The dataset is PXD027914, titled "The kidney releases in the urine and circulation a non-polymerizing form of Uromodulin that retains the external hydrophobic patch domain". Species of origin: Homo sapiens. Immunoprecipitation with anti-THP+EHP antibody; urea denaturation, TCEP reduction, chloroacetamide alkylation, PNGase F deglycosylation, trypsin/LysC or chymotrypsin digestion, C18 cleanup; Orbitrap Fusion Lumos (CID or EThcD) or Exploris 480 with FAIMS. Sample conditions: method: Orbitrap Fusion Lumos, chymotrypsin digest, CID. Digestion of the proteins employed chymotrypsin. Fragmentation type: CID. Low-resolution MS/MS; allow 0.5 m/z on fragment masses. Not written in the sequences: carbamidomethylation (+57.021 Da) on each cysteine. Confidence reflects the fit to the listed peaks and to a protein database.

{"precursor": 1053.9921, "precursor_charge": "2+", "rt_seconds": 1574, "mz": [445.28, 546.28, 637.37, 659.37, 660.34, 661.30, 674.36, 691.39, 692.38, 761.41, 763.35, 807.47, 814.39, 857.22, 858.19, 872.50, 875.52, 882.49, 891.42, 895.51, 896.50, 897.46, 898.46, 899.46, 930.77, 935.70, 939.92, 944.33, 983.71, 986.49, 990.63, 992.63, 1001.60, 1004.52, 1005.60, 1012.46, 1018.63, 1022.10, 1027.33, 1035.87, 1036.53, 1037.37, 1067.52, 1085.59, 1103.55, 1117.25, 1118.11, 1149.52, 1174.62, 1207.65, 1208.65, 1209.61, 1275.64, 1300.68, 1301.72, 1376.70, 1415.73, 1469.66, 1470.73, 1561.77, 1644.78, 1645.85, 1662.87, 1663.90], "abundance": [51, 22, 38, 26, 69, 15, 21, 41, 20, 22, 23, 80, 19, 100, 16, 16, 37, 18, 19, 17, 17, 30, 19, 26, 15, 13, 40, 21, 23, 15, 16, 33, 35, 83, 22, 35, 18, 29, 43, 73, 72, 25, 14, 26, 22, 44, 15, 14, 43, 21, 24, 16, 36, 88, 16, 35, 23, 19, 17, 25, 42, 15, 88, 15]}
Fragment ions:
* 445.28 = y4
* 546.28 = y5 +T
* 674.36 = y6 +K
* 761.41 = y7 +S
* 875.52 = y8 +N
* 1004.52 = y9 +E
* 1174.62 = y11 +GI
* 1275.64 = y12 +T
* 1376.70 = y13 +T
* 882.49 = y17^2
* 939.92 = y18^2 +D
* 990.63 = b10
* 1103.55 = b11 +I
* 1561.77 = b15
* 1662.87 = b16 +T
* 1001.60 = b19^2 +PQN
* 986.49 = y9-18
* 814.39 = b8-18
* 1085.59 = b11-18
* 1415.73 = b14-18
* 1644.78 = b16-18
* 1005.60 = y9 isotope
* 1663.90 = b16 isotope
Candidate: EVDGTTQTTGIENSKTPQNS
Estimated confidence: near certain, 99%
Could also be: -
Modified residues: none
Share of listed intensity explained: 37%
Peptide ends: one end was not made by the enzyme
Residues whose order the peaks leave open: E1-V2, G4-Q7, P17-N19